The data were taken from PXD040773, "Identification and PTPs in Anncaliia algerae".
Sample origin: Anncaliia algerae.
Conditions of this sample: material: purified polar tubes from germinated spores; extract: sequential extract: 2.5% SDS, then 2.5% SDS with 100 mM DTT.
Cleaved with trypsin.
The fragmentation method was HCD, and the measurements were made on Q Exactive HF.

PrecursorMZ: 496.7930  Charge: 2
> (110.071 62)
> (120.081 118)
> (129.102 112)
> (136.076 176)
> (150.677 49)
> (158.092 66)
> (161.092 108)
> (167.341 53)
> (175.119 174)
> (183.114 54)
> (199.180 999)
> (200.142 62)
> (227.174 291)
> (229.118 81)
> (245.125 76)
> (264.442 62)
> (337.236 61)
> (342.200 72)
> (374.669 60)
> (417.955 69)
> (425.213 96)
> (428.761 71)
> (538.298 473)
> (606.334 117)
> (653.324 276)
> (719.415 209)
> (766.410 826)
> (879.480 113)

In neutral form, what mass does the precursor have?
The calculation (m/z − 1.00728) × 2 returns 991.571 Da.

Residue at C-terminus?
Arginine (R).

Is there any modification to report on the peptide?
No.

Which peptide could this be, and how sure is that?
{"IILDIYSR": 0.99}

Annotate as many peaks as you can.
a2	199.18
y6	766.41
y4	538.30
b2	227.17
y5	653.32
Y immonium	136.08
y1	175.12
y7	879.48
y3	425.21
internal LD	229.12
y2-NH3	245.13
internal ILD	342.20
y1-NH3	158.09

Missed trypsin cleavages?
Missed sites: 0.